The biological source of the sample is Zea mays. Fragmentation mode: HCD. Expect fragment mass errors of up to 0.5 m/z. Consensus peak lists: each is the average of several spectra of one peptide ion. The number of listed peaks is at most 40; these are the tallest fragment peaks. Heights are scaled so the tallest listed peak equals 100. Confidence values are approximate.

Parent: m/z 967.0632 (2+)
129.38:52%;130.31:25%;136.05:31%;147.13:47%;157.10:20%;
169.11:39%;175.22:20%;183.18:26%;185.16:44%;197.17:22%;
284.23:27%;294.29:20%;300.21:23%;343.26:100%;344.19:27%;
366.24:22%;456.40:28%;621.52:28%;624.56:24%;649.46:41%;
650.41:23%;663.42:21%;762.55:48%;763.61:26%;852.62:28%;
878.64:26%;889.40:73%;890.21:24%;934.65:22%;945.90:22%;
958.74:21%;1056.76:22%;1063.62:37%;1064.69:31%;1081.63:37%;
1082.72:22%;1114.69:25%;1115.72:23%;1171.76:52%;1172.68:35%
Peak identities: 343.26 y3 | 1171.76 y11 | 762.55 b7 | 147.13 y1 | 185.16 b2 | 649.46 b6 | 1063.62 b10-H2O | 1081.63 b10 | 1172.68 y11 iso1 | 1064.69 b10-H2O iso1 | 621.52 a6 | 456.40 y4 | 852.62 y8 | 284.23 b3 | 763.61 b7 iso1 | 650.41 b6 iso1 | 1082.72 b10 iso1 | 157.10 a2
Match: LAVIDHITSMPSVLLPVK - 0.90
PTMs: none
Elemental formula: C89H153N21O24S
Calculated monoisotopic mass: 1932.1118 Da
Explained intensity: 52%
Bonds covered: 8 of 17